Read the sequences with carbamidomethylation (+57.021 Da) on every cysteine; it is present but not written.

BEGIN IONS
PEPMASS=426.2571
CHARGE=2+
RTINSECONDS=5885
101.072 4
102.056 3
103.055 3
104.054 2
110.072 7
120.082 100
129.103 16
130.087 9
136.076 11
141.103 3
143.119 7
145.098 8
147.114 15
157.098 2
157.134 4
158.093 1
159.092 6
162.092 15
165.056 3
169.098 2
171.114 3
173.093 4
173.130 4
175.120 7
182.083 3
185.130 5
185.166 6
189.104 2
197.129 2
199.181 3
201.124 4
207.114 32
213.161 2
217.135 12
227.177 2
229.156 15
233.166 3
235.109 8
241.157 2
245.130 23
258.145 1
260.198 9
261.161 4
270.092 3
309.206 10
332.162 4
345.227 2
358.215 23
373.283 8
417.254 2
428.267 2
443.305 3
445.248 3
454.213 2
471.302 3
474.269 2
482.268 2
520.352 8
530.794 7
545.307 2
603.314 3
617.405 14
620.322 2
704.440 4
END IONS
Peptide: FSPFLLK - confident, 99%
Formula: C44H66N8O9
Theoretical neutral mass: 850.4953 Da
Mass error: +5.1 ppm
Matched intensity: 66%
Backbone bonds with an ion: 6 of 6
Taxon: Candida albicans
Explained peaks:
* 120.082 = immonium F
* 129.103 = y1-H2O
* 130.087 = y1-NH3
* 147.114 = y1
* 199.181 = internal LL-CO
* 207.114 = a2
* 217.135 = internal PF-CO
* 227.177 = internal LL
* 233.166 = internal FL-CO
* 235.109 = b2
* 245.130 = internal PF
* 260.198 = y2
* 261.161 = internal FL
* 309.206 = y5^2
* 332.162 = b3
* 358.215 = internal PFL
* 373.283 = y3
* 417.254 = prec-H2O^2
* 445.248 = internal SPFL
* 471.302 = internal PFLL
* 520.352 = y4
* 617.405 = y5
* 704.440 = y6

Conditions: Species: Candida albicans. Proteins were proteolysed with trypsin. Instrument: LTQ Orbitrap Elite; fragmentation: HCD.